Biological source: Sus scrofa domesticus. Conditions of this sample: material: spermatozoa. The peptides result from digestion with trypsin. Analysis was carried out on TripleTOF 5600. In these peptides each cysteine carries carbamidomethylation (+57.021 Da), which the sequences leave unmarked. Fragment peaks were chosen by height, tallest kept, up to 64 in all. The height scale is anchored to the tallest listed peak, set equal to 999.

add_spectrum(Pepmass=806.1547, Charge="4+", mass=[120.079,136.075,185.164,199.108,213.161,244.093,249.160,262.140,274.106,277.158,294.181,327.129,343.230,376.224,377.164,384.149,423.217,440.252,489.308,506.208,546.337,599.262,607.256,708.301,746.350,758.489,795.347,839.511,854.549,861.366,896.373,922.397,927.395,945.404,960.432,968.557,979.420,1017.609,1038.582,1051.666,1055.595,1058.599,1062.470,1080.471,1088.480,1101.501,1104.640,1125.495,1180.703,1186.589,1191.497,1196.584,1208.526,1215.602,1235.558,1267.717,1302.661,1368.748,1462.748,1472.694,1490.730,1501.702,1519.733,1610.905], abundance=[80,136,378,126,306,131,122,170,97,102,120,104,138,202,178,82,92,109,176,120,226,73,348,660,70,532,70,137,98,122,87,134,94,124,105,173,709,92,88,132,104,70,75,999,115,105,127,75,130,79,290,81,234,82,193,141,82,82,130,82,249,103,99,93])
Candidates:
#1 LVYLLRPPVESCSSTPTLQTGDVTTEDDK, 99%
Calculated monoisotopic mass: 3220.5809 Da
Measured neutral mass: 3220.590 Da
Order taken from the database: L1-V2, L5-R6, P7-V9, C12-T15, P16-L18, D22-V23, D28-K29
Fragment assignments:
y2 +DK: 262.140
y3 +D: 377.164
y4 +E: 506.208
y5 +T: 607.256
y6 +T: 708.301
y8 +DV: 922.397
y9 +G: 979.420
y10 +T: 1080.471
y11 +Q: 1208.526
y14 +PTL: 1519.733
b2 +LV: 213.161
b3 +Y: 376.224
b4 +L: 489.308
b6 +LR: 758.489
b9 +PPV: 1051.666
b10 +E: 1180.703
b11 +S: 1267.717
y10-H2O: 1062.470
y11-NH3: 1191.497
y14-H2O: 1501.702
a2: 185.164
int(TP): 199.108
int(TGD): 274.106
int(PPV): 294.181
int(PTLQ): 440.252
int(YLLR): 546.337
Imm-Y: 136.075